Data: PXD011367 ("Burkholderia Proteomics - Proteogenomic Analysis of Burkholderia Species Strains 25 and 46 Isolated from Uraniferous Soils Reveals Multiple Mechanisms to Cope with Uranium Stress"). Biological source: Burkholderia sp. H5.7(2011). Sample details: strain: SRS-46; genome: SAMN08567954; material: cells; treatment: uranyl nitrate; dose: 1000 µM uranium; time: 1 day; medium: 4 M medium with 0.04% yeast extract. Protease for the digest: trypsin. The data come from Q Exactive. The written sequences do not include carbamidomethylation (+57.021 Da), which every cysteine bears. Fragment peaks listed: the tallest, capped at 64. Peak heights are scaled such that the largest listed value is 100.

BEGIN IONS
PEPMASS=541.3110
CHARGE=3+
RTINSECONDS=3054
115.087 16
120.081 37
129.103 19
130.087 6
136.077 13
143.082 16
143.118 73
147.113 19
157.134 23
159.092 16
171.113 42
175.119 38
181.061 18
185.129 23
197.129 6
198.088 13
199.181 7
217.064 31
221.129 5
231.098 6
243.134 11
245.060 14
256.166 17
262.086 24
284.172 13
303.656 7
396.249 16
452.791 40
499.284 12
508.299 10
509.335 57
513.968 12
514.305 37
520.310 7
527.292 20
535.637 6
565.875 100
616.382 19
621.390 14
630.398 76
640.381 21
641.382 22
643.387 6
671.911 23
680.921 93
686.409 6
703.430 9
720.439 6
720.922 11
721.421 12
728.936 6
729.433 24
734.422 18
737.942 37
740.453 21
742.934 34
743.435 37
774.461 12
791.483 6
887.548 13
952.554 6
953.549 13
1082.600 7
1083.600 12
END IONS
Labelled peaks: {"175.119": "y1 +R", "791.483": "y6", "396.249": "y6^2", "452.791": "y7^2 +L", "509.335": "y8^2 +L", "565.875": "y9^2 +L", "630.398": "y10^2 +E", "680.921": "y11^2 +T", "737.942": "y12^2 +N", "262.086": "b2 +M[Oxidation]N", "703.430": "y5-NH3", "774.461": "y6-NH3", "887.548": "y7-NH3", "621.390": "y10-H2O^2", "671.911": "y11-H2O^2", "728.936": "y12-H2O^2", "729.433": "y12-NH3^2", "198.088": "b2-CH4SO", "245.060": "b2-NH3", "535.637": "precursor-NH3^3", "157.134": "int. LA-CO", "185.129": "int. LA", "231.098": "int. TE", "243.134": "int. EL", "136.077": "Y immonium"}
Top hit: M[Oxidation]NTELLLAYLLRR
Probability: 99%
Monoisotopic mass: 1620.9021 Da
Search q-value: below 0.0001
Observed mass: 1620.911 Da